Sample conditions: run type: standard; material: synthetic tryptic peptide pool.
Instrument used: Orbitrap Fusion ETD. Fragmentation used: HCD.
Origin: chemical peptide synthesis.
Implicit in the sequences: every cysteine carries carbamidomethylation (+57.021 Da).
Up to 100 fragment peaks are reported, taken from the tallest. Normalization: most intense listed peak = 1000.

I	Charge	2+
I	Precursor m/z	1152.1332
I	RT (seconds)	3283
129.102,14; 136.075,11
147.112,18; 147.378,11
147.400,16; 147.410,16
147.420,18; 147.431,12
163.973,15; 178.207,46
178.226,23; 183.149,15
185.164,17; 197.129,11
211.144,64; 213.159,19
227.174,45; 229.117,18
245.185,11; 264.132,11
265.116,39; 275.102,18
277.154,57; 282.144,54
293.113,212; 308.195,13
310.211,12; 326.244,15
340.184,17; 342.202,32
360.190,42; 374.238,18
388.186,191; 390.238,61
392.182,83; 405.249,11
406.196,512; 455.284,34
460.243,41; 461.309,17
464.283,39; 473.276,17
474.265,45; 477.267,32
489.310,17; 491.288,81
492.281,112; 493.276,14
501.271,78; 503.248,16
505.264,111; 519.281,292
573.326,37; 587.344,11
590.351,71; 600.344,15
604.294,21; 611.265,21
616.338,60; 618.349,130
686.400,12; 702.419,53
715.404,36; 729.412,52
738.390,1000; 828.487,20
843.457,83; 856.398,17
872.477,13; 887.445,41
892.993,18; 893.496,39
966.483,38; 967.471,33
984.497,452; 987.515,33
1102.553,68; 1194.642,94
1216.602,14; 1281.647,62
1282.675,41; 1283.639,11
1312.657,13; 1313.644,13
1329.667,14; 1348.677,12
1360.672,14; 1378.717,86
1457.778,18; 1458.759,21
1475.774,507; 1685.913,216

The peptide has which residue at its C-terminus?
Lysine, K.

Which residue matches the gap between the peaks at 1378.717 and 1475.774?
The gap comes to 97.057. The residue that fits is proline (P), residue mass 97.053.

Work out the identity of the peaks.
147.112 = y1 +K, 374.238 = y3 +NL, 604.294 = y5 +DD, 887.445 = y8 +PSV, 984.497 = y9 +P, 1194.642 = y11 +PL, 1378.717 = y13 +PS, 1475.774 = y14 +P, 738.390 = y14^2, 1685.913 = y16 +PL, 843.457 = y16^2, 892.993 = y17^2 +V, 293.113 = b2 +EY, 406.196 = b3 +L, 519.281 = b4 +L, 618.349 = b5 +V, 715.404 = b6 +P, 828.487 = b7 +L, 129.102 = y1-H2O, 966.483 = y9-H2O, 967.471 = y9-NH3, 275.102 = b2-H2O, 388.186 = b3-H2O, 501.271 = b4-H2O, 600.344 = b5-H2O, 265.116 = a2, 491.288 = a4, 590.351 = a5, 183.149 = internal PL-CO, 185.164 = internal LV-CO, 197.129 = internal VP, 211.144 = internal PL, 213.159 = internal LV, 227.174 = internal LL, 264.132 = internal PPS-H2O, 277.154 = internal YL, 282.144 = internal PPS, 308.195 = internal PLP, 310.211 = internal LVP, 326.244 = internal LLV, 390.238 = internal YLL, 405.249 = internal PLPP, 489.310 = internal YLLV, 492.281 = internal PLPPS, 611.265 = internal PPSVDD, 136.075 = imm(Y), 493.276 = internal PLPPS M+1

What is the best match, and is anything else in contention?
EYLLVPLPPSPLPPSVDDNLK
Confidence: high

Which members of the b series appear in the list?
b2, b3, b4, b5, b6 and b7.

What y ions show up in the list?
y1, y3, y5, y8, y9, y11, y13, y14, y16 and y17.

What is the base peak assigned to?
For m/z 738.390, the assignment is y14^2: the last 14 residues (PPSPLPPSVDDNLK), charge 2+.

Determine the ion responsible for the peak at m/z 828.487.
The peak at m/z 828.487 belongs to b7, i.e. the first 7 residues (EYLLVPL), charge 1+.